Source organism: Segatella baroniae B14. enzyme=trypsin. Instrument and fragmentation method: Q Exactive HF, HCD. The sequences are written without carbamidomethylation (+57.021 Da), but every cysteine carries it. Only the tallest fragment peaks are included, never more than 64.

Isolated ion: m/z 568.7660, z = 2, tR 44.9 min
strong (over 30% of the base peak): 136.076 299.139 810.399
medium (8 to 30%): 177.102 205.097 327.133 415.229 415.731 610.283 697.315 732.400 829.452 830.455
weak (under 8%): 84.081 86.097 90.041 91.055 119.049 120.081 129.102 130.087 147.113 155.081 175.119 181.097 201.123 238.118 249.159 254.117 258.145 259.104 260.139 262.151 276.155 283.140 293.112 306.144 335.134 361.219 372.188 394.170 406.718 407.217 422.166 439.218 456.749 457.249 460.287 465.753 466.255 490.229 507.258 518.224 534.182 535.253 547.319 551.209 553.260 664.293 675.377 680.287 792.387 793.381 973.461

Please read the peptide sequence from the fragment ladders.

With a charge of 2+, the precursor at m/z 568.7660 amounts to 1135.517 Da as a neutral molecule.

From the C-terminus, the y series, with water plus one proton (19.018) as its origin:
y1 147.113: +128.095 = K
y2 276.155: +129.042 = E
y3 439.218: +163.063 = Y
y4 553.260: +114.042 = N
y5 610.283: +57.023 = G
y6 697.315: +87.032 = S
y7 810.399: +113.084 = L/I
y8 973.461: +163.062 = Y
Beyond the last y ion, up to the whole peptide (MH+): 163.06 = Y

The peptide comes out as YYLSGNYEK, calculated mass 1135.519 Da. The mass differences alone cannot distinguish L from I.

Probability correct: 99%
Fragment ions: 84.081 -> K-NH3 immonium; 86.097 -> L/I immonium; 129.102 -> y1-H2O; 130.087 -> y1-NH3; 136.076 -> Y immonium; 147.113 -> y1; 201.123 -> LS internal; 258.145 -> y2-H2O; 259.104 -> SGN internal; 276.155 -> y2; 293.112 -> YE internal; 299.139 -> a2; 327.133 -> b2; 335.134 -> GNY internal; 372.188 -> LSGN internal; 422.166 -> SGNY internal; 439.218 -> y3; 535.253 -> y4-H2O; 553.260 -> y4; 610.283 -> y5; 680.287 -> y6-NH3; 697.315 -> y6; 792.387 -> y7-H2O; 810.399 -> y7; 973.461 -> y8
Probable co-eluting peptide: GFTPGQSVVSR [z=2] - 175.119 -> y1; 205.097 -> b2; 262.151 -> y2; 306.144 -> b3; 361.219 -> y3; 460.287 -> y4; 547.319 -> y5; 675.377 -> y6; 732.400 -> y7; 829.452 -> y8